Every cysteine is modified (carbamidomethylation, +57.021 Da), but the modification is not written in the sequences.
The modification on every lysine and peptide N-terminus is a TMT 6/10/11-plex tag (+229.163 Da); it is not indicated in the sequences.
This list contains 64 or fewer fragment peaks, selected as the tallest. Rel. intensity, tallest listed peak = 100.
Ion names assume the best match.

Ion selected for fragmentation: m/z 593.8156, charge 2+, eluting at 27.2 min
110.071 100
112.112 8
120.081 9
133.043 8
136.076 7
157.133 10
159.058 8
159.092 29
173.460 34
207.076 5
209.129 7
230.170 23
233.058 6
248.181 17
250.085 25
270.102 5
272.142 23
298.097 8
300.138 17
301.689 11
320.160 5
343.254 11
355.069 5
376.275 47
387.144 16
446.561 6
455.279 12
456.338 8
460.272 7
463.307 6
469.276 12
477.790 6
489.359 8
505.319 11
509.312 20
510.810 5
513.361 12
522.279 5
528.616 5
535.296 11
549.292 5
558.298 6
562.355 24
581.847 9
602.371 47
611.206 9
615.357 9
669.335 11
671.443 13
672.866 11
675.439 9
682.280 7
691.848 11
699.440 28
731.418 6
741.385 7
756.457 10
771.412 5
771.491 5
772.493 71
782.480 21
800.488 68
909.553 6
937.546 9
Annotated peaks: 250.085 (y2 +CA), 387.144 (y3 +H), 343.254 (b1 +L), 456.338 (b2 +L), 513.361 (b3 +G), 699.440 (b4 +W), 800.488 (b5 +T), 937.546 (b6 +H), 469.276 (b6²⁺), 549.292 (b7²⁺ +C), 782.480 (b5-H2O), 460.272 (b6-H2O²⁺), 671.443 (a4), 772.493 (a5), 909.553 (a6), 110.071 (immonium H), 133.043 (immonium C(cam)), 159.092 (immonium W), 230.170 (tag ion)
Possible sequences: {"LLGWTHCA": 0.99}
Monoisotopic mass: 1185.6168 Da; Species: Homo sapiens; Observed mass: 1185.617 Da; Order not fixed by the main ion series: none

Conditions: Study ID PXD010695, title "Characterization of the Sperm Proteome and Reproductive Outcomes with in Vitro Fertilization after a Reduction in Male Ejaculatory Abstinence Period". Derived from Homo sapiens. Conditions of this sample: material: sperm from semen; clinical group: normal. The proteins had been digested by trypsin. The instrument in this experiment was Orbitrap Fusion; ions were fragmented by HCD.